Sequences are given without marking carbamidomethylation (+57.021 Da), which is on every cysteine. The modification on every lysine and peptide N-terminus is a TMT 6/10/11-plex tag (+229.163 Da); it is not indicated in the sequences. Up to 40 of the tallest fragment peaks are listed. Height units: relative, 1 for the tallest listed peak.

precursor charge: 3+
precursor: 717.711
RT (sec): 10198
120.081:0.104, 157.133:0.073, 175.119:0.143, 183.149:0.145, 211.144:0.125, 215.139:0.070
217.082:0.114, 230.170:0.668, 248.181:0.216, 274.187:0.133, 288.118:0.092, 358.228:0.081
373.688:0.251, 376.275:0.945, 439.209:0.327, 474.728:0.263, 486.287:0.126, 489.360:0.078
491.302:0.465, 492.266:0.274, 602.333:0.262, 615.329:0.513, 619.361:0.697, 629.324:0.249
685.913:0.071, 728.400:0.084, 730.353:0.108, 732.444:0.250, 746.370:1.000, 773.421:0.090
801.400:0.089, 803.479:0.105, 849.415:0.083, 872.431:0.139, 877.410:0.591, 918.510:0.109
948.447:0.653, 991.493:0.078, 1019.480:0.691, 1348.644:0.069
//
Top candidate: QQEMMAALTDAIQDK (confidence 99%)
Explained intensity: 70% | Bonds covered: 13 of 14 | Organism: Homo sapiens | Neutral mass: 2150.111 Da | Stretches of unproven order: L8-T9
Peak labels:
  376.275 y_1
  491.302 y_2
  619.361 y_3
  732.444 y_4
  803.479 y_5
  918.510 y_6
  358.228 b_1
  486.287 b_2
  615.329 b_3
  746.370 b_4
  877.410 b_5
  948.447 b_6
  1019.480 b_7
  1348.644 b_10
  849.415 a_5
  991.493 a_7
  215.139 int(LT)
  217.082 int(TD)
  288.118 int(TDA)
  230.170 tag ion

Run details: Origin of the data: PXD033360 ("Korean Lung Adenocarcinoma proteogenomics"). The sample was obtained from Homo sapiens. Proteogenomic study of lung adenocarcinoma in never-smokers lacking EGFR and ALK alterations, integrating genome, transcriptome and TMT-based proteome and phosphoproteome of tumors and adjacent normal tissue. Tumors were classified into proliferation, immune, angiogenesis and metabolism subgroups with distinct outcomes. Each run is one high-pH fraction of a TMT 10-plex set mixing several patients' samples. Sample conditions: material: lung tissue; clinical group: never-smoker lung adenocarcinoma without EGFR or ALK alteration; extract: tryptic peptides, high-pH reversed-phase fraction, global proteome; fraction: 17. Proteins were cut into peptides with trypsin. For these measurements the instrument was Q Exactive and fragmentation was done by HCD.